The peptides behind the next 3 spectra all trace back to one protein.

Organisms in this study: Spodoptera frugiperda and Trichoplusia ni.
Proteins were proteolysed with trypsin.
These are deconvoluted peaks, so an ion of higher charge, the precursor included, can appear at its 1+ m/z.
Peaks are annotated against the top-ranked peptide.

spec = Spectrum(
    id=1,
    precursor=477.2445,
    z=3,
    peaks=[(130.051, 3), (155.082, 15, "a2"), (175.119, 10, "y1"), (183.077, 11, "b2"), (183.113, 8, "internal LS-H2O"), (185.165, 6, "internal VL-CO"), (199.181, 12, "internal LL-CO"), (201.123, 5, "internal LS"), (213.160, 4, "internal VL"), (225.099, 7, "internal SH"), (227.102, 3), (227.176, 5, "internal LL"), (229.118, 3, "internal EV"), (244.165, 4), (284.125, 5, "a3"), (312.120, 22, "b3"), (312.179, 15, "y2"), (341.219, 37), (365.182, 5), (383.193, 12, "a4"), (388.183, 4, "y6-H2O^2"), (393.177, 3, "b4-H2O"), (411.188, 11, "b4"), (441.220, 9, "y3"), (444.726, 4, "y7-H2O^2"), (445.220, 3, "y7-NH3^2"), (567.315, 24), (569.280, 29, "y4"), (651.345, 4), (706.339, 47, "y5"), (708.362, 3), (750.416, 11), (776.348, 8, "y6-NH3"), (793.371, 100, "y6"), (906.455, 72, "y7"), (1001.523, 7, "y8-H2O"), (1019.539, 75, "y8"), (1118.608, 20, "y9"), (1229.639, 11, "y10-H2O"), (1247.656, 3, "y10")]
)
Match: [Gln->pyro-Glu]-QAEVLLSHQEHR (prob. 99%)

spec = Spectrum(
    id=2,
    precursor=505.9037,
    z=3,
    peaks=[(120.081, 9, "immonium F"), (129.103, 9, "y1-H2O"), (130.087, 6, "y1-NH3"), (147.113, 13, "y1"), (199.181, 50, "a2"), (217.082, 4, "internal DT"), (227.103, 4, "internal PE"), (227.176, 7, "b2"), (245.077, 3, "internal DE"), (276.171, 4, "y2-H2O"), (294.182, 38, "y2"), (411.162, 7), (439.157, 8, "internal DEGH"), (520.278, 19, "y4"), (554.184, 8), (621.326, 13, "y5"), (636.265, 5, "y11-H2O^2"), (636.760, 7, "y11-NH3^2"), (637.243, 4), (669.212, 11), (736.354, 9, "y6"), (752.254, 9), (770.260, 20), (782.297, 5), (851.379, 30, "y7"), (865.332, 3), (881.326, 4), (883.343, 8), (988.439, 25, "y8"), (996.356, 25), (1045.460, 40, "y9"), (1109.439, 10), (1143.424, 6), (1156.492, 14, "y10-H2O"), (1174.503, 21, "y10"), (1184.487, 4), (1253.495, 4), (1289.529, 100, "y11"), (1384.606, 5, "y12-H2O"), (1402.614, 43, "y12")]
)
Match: LIDEGHDDTPEFK (prob. 99%)

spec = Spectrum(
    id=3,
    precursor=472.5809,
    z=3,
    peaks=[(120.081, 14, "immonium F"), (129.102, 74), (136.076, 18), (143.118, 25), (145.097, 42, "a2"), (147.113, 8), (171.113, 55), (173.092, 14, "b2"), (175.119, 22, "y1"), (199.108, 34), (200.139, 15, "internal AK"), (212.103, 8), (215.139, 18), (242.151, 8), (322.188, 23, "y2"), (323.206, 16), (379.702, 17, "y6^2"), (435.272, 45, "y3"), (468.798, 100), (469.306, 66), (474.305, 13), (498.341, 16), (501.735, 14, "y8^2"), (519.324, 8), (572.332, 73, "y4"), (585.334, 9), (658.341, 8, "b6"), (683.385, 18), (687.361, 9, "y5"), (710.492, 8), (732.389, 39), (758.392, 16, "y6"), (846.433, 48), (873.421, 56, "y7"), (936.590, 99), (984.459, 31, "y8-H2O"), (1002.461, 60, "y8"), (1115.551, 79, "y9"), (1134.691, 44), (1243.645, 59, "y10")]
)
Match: TAKLEDADHLFR (prob. 99%)

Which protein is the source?
Spectrin beta chain (LOC113495669, A0A7E5VQ84, Trichoplusia ni).